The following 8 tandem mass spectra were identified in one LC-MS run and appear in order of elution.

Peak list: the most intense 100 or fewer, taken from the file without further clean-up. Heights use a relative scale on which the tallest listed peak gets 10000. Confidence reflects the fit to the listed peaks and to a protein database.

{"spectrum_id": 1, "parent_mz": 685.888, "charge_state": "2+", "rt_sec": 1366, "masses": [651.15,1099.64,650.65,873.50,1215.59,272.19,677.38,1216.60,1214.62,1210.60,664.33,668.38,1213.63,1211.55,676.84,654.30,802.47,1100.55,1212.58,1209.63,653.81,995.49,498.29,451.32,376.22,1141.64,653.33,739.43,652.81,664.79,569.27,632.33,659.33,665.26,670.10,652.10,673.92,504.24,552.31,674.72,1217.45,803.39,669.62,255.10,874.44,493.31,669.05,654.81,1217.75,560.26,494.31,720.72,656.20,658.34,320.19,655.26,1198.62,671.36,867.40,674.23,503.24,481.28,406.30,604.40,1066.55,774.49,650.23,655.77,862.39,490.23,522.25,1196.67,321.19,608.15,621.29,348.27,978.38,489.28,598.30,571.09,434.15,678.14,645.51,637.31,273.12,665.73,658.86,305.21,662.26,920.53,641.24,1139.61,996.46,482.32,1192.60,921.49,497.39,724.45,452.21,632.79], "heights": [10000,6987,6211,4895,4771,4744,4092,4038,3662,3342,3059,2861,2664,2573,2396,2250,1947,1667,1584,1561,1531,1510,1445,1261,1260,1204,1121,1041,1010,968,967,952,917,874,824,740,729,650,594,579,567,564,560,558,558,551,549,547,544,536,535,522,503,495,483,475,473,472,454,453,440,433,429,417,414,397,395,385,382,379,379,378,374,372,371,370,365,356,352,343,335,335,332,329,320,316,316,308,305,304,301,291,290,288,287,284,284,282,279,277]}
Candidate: [+304.2071]-AQQGLAPEPR
Probability correct: 99%
What each peak is:
  255.10 y2-NH3
  272.19 y2
  348.27 a1
  376.22 b1
  481.28 y4-NH3
  498.29 y4
  504.24 b2
  552.31 y5-NH3
  569.27 y5
  604.40 a3
  632.33 b3
  671.36 b4-H2O
  676.84 parent-H2O(2+)
  739.43 y7
  774.49 a5
  802.47 b5
  803.39 b5+i
  867.40 y8
  873.50 b6
  874.44 b6+i
  995.49 y9
  996.46 y9+i
  1099.64 b8
  1100.55 b8+i
  1196.67 b9

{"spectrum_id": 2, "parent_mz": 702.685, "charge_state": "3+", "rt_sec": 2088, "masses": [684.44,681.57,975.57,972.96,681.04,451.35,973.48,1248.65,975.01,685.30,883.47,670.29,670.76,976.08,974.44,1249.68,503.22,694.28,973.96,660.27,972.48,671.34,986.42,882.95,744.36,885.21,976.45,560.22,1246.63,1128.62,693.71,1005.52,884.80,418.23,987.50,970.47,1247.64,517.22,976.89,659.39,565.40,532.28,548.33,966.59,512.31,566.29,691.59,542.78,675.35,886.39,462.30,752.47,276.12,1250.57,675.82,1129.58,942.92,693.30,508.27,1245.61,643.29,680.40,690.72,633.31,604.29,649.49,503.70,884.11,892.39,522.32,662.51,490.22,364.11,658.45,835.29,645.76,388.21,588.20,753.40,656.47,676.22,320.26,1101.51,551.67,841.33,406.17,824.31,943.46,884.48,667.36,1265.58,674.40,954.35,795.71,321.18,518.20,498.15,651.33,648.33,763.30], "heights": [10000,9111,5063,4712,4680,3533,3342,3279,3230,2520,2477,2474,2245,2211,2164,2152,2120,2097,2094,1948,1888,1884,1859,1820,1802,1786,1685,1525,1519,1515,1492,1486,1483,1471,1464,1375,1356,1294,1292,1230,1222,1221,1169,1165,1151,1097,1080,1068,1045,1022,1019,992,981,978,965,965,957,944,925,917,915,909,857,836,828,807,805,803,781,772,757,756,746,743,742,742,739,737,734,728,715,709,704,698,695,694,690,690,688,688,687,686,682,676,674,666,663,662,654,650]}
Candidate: [+304.2071]-ASSGGGGGGLMEEM[+15.9949]NK[+304.2071]
Probability correct: 98%
What each peak is:
  418.23 b8(2+)
  451.35 y1
  503.22 b10(2+)
  522.32 a3
  532.28 b3-H2O
  548.33 y2-NH3
  565.40 y2
  633.31 b12(2+)
  684.44 y10-H2O(2+)
  693.71 y10(2+)
  835.29 b8
  841.33 y4
  892.39 b9
  970.47 y5
  1005.52 b10
  1101.51 y6
  1265.58 b12

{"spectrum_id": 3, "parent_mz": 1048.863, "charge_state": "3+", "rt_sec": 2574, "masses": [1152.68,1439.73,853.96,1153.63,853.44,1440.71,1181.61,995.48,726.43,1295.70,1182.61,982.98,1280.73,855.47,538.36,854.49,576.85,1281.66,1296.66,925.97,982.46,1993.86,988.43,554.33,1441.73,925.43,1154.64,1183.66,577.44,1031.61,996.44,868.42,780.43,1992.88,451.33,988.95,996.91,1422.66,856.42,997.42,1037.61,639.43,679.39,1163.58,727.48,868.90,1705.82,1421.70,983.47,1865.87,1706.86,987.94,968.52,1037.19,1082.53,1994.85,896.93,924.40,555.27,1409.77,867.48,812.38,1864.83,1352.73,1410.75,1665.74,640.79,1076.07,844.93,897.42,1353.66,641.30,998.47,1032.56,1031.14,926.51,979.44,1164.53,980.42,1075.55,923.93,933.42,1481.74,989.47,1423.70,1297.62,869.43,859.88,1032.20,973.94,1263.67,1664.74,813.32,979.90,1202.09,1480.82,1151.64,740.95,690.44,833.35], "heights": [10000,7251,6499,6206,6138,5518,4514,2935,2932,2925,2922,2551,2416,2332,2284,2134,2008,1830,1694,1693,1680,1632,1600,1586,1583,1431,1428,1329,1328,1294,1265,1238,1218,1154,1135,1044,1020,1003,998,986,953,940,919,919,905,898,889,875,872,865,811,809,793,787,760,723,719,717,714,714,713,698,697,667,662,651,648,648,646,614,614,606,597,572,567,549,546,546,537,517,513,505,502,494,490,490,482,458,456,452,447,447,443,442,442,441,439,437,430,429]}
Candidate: [+304.2071]-DTSATSQSVNGSPQAEQPSLESTSK[+304.2071]
Probability correct: 99%
What each peak is:
  451.33 y1
  538.36 y2
  576.85 y8(2+)
  639.43 y3
  679.39 b4
  726.43 y4
  727.48 y4+i
  740.95 y11(2+)
  780.43 b5
  853.44 y13(2+)
  855.47 y5
  856.42 y5+i
  867.48 b6
  868.42 b15(2+)
  896.93 y14(2+)
  923.93 b16-H2O(2+)
  925.97 y15(2+)
  968.52 y6
  982.98 y16(2+)
  987.94 b17-H2O(2+)
  995.48 b7
  996.44 b7+i
  996.91 b17(2+)
  1037.61 y7-H2O
  1075.55 y18(2+)
  1082.53 b8
  1152.68 y8
  1153.63 y8+i
  1163.58 b9-H2O
  1181.61 b9
  1182.61 b9+i
  1263.67 y9-NH3
  1280.73 y9
  1281.66 y9+i
  1295.70 b10
  1296.66 b10+i
  1352.73 b11
  1353.66 b11+i
  1409.77 y10
  1410.75 y10+i
  1421.70 b12-H2O
  1422.66 b12-NH3
  1423.70 b12-NH3+i
  1439.73 b12
  1440.71 b12+i
  1480.82 y11
  1481.74 y11+i
  1664.74 b14
  1705.82 y13
  1706.86 y13+i
  1864.83 b16
  1865.87 b16+i
  1992.88 b17
  1993.86 b17+i

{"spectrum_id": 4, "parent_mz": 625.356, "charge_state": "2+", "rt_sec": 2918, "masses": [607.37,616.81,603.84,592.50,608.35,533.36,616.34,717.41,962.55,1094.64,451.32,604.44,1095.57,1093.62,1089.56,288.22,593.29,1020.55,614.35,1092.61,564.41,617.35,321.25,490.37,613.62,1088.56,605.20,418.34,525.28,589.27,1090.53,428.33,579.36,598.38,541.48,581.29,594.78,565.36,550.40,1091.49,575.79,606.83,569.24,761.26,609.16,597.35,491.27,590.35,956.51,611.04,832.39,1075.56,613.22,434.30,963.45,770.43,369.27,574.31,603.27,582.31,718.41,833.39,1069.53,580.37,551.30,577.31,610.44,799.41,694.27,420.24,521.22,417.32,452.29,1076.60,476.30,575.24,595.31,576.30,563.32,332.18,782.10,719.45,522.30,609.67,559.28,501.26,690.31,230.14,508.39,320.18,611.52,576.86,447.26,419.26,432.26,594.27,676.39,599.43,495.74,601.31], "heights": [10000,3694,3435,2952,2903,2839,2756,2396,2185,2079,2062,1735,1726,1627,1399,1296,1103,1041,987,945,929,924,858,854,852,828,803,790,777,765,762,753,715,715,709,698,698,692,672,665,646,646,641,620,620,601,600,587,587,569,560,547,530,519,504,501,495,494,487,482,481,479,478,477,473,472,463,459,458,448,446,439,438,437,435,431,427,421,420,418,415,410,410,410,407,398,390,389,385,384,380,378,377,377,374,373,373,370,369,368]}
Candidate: [+304.2071]-LDVSNELR
Probability correct: 95%
What each peak is:
  288.22 y2
  417.32 y3
  418.34 b1
  533.36 b2
  604.44 a3
  614.35 b3-H2O
  616.81 parent-H2O(2+)
  717.41 y6
  718.41 y6+i
  832.39 y7
  962.55 b6
  963.45 b6+i
  1075.56 b7
  1076.60 b7+i

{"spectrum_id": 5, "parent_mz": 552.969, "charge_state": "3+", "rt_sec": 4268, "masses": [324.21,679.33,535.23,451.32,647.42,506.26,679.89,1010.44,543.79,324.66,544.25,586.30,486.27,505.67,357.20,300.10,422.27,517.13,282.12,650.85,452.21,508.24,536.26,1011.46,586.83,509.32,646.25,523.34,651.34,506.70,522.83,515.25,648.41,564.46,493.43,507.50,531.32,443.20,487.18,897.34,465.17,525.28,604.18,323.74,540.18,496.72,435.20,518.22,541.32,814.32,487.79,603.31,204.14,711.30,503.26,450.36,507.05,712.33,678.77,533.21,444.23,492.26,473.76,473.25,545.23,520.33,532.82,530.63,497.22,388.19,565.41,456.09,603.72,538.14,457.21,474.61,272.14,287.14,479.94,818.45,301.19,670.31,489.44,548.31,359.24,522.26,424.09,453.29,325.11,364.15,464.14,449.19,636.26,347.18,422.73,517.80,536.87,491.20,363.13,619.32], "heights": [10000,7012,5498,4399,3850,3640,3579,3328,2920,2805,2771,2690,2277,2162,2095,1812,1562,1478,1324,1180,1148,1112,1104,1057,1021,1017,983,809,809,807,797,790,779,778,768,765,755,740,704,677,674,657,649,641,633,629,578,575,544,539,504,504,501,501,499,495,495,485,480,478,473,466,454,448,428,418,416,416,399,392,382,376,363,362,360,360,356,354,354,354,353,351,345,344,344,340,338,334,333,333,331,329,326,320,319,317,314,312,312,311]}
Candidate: [+42.0106]-ASVGEC[+57.0215]PAPVPVK[+304.2071]
Probability correct: 99%
What each peak is:
  272.14 a3
  282.12 b3-H2O
  300.10 b3
  324.66 y3(2+)
  357.20 b4
  422.27 y5(2+)
  451.32 y1
  452.21 y1+i
  486.27 b5
  487.18 b5+i
  505.67 b10(2+)
  586.30 y8(2+)
  646.25 b6
  647.42 y3
  648.41 y3+i
  650.85 y9(2+)
  679.33 y10(2+)
  814.32 b8
  1010.44 b10
  1011.46 b10+i

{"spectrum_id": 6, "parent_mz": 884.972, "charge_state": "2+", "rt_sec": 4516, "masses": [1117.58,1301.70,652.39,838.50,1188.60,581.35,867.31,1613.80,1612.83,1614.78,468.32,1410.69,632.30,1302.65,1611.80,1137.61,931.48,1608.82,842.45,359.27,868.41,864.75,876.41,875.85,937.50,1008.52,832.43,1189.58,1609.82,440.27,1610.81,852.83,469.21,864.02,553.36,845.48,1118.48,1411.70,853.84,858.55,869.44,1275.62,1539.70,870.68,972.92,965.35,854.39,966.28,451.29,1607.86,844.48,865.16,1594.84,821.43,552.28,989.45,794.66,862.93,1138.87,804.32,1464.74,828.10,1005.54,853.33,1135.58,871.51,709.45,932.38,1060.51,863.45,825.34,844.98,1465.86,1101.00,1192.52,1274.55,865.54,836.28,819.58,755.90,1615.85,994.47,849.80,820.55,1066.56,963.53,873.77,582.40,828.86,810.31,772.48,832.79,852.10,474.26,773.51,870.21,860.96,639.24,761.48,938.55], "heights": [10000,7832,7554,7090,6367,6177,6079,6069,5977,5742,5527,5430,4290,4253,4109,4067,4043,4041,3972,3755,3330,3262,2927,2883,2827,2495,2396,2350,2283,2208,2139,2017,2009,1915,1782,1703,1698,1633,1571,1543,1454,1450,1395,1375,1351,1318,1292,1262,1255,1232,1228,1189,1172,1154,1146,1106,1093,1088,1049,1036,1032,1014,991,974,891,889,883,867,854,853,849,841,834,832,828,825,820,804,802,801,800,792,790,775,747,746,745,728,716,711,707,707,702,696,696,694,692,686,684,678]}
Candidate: [+304.2071]-YLAGEVAESADIAR
Probability correct: 99%
What each peak is:
  359.27 y3
  440.27 a1
  468.32 b1
  469.21 b1+i
  474.26 y4
  553.36 a2
  581.35 b2
  582.40 b2+i
  632.30 y6
  652.39 b3
  709.45 b4
  761.48 y7
  832.43 y8
  838.50 b5
  875.85 parent-H2O(2+)
  931.48 y9
  932.38 y9+i
  937.50 b6
  938.55 b6+i
  1008.52 b7
  1060.51 y10
  1117.58 y11
  1118.48 y11+i
  1137.61 b8
  1188.60 y12
  1189.58 y12+i
  1301.70 y13
  1302.65 y13+i
  1410.69 b11
  1411.70 b11+i
  1594.84 b13

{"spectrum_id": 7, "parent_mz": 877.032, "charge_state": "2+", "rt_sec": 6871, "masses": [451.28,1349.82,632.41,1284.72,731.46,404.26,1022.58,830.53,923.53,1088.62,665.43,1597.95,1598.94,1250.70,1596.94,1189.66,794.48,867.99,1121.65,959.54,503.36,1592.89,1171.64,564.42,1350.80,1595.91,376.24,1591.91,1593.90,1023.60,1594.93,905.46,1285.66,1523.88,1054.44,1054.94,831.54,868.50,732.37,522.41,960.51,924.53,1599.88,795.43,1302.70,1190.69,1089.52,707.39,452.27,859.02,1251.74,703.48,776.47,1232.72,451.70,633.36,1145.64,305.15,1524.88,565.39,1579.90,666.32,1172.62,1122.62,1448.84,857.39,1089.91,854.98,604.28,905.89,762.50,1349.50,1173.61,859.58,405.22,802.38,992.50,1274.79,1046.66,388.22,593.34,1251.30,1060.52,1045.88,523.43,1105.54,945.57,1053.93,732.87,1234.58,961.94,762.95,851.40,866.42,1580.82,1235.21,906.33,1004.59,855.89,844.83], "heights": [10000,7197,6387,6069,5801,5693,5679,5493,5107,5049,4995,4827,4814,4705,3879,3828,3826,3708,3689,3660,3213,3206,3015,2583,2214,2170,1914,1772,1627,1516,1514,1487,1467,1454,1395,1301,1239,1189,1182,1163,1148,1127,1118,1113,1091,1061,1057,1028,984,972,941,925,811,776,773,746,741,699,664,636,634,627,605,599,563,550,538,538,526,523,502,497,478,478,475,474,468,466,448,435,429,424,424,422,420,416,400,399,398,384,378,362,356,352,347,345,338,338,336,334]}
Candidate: [+304.2071]-VVEVVEETIK[+304.2071]
Probability correct: 99%
What each peak is:
  376.24 a1
  404.26 b1
  405.22 b1+i
  451.28 y1
  503.36 b2
  564.42 y2
  565.39 y2+i
  632.41 b3
  633.36 b3+i
  665.43 y3
  666.32 y3+i
  703.48 a4
  731.46 b4
  732.37 b4+i
  776.47 y4-H2O
  794.48 y4
  795.43 y4+i
  830.53 b5
  831.54 b5+i
  867.99 parent-H2O(2+)
  905.46 y5-H2O
  923.53 y5
  924.53 y5+i
  959.54 b6
  960.51 b6+i
  1004.59 y6-H2O
  1022.58 y6
  1023.60 y6+i
  1088.62 b7
  1089.52 b7+i
  1121.65 y7
  1122.62 y7+i
  1171.64 b8-H2O
  1172.62 b8-H2O+i
  1189.66 b8
  1190.69 b8+i
  1232.72 y8-H2O
  1250.70 y8
  1274.79 a9
  1284.72 b9-H2O
  1285.66 b9-H2O+i
  1302.70 b9
  1349.82 y9
  1350.80 y9+i

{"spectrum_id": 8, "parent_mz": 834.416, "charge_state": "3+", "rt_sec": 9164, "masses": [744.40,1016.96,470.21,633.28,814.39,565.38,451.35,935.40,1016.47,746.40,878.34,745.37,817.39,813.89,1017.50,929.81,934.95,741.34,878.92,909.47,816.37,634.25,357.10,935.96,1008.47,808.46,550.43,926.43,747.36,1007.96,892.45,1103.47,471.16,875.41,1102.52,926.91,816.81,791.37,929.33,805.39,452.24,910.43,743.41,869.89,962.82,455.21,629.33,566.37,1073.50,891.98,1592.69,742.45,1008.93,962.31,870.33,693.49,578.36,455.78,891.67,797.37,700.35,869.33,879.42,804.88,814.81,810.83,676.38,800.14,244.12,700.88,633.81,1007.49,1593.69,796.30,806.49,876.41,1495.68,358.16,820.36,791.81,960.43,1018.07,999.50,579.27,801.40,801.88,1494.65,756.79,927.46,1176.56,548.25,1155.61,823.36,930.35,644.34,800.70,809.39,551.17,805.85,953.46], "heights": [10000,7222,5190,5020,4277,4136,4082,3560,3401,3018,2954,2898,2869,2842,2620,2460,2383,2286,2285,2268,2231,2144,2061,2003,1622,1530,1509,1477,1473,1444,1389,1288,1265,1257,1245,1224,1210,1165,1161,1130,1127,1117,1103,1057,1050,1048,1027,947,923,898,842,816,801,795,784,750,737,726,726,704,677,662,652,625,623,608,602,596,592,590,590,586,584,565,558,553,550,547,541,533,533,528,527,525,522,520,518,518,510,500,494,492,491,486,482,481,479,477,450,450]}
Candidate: [+42.0106]-ADQLYLENIDEFVTDQNK[+304.2071]
Probability correct: 99%
What each peak is:
  357.10 b3
  358.16 b3+i
  451.35 y1
  455.21 y5(2+)
  470.21 b4
  471.16 b4+i
  565.38 y2
  566.37 y2+i
  578.36 y7(2+)
  633.28 b5
  676.38 y3-NH3
  693.49 y3
  700.35 y9(2+)
  746.40 b6
  756.79 y10(2+)
  791.37 y4-NH3
  804.88 y11-H2O(2+)
  808.46 y4
  809.39 y4+i
  814.39 y11(2+)
  869.89 y12-NH3(2+) or y12-H2O(2+)
  875.41 b7
  876.41 b7+i
  878.34 y12(2+)
  892.45 y5-NH3
  909.47 y5
  910.43 y5+i
  926.43 y13-NH3(2+) or y13-H2O(2+)
  935.40 y13(2+)
  1007.49 y14-H2O(2+)
  1008.47 y6
  1016.47 y14(2+)
  1073.50 y15(2+)
  1102.52 b9
  1155.61 y7
  1592.69 b13
  1593.69 b13+i

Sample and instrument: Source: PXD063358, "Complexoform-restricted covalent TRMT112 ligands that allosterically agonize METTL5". Sampled organism(s): Homo sapiens. The sample: strain: Ramos; material: cells; extract: streptavidin enrichment of probe-labelled proteins (protein-directed ABPP); method: TMT multiplex, MS3, Orbitrap; multiplexed conditions: DMSO or competitors FWG-1A, FWG-1B, FWG-2A, FWG-2B (50 µM, 3 h) followed by alkyne probes FWG-3A, FWG-3B, FWG-4A, FWG-4B (10 µM, 1 h); fraction: 05. The proteins had been digested by trypsin. For these spectra the fragmentation method was CID. Fragment m/z values are accurate only to about 0.5.